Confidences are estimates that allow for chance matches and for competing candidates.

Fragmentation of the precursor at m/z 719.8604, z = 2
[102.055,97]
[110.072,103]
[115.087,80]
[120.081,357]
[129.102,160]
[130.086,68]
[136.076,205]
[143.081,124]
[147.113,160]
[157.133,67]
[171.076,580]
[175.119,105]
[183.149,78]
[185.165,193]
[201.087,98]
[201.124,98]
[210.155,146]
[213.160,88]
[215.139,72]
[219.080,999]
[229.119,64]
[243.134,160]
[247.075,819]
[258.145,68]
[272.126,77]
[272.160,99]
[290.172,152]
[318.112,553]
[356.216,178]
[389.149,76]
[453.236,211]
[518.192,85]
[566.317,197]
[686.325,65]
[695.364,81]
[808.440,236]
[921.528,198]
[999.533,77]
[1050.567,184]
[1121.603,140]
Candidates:
- DMAAEIIELYE[Methyl]K, 90%
Modified residues: methylation on E11; Theoretical neutral mass: 1437.7061 Da; Precursor error: +0.1 ppm; Matched intensity: 72%; Cleavages seen: 10 of 11; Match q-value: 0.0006; Protein's organism: Bacillus subtilis; Order taken from the database: D1-M2
Marked peaks: 102.06 imm E, 115.09 internal-AA-28, 129.10 y1-18, 130.09 y1-17, 136.08 imm Y, 143.08 internal-AA, 147.11 y1, 201.09 internal-AE, 215.14 internal-EI-28, 219.08 a2, 243.13 internal-EI, 247.08 b2, 272.13 internal-AAE, 272.16 y2-18, 290.17 y2, 318.11 b3, 356.22 internal-EII, 389.15 b4, 453.24 y3, 518.19 b5, 566.32 y4, 695.36 y5, 808.44 y6, 921.53 y7, 1050.57 y8, 1121.60 y9

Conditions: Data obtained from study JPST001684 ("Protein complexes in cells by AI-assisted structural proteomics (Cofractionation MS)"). Sample organism: Bacillus subtilis subsp. subtilis str. 168. Sample conditions: strain: 168. The protease here was trypsin. Spectra from Q Exactive.